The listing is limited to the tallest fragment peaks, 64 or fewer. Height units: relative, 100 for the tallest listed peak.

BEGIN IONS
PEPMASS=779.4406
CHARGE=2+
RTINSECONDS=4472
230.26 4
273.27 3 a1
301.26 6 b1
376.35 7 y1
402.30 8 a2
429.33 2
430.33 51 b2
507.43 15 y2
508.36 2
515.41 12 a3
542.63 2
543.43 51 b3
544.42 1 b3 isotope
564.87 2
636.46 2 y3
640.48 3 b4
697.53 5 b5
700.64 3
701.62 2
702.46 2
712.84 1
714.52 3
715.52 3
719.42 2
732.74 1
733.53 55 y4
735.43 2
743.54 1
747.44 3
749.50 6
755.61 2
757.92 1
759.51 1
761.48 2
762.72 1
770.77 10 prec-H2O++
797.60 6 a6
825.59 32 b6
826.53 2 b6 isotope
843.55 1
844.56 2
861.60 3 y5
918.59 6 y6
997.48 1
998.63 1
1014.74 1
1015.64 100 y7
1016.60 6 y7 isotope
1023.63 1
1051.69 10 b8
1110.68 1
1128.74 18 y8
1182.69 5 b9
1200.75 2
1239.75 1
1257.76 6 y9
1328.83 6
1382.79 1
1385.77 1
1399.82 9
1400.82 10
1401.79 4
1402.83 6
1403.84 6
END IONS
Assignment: [+229.1629]-AELPGQPEMK[+229.1629]
Certainty: 99%
Alternative assignments: -
Formula: C63[13C]8H118N14[15N]2O20S
Monoisotopic mass: 1556.8638 Da
Protein: Ras-responsive element-binding protein 1 (RREB1, Q92766)
Location: 584-593
Species: Homo sapiens
Precursor neutral mass: 1556.867 Da

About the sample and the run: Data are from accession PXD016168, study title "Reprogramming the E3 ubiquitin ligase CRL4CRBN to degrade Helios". Derived from Homo sapiens. Recorded for this sample: run type: fraction series; strain: Jurkat; material: cells; health: T-cell acute lymphoblastic leukemia cell line; time: 4 hours; tmt channels: vehicle (DMSO) x3, ALV1 1 µM, ALV2 1 µM; fraction: 21. Proteolytic enzyme: trypsin. Which instrument and fragmentation? Orbitrap Fusion Lumos and CID. MS2 resolution: low (0.5 m/z tolerance).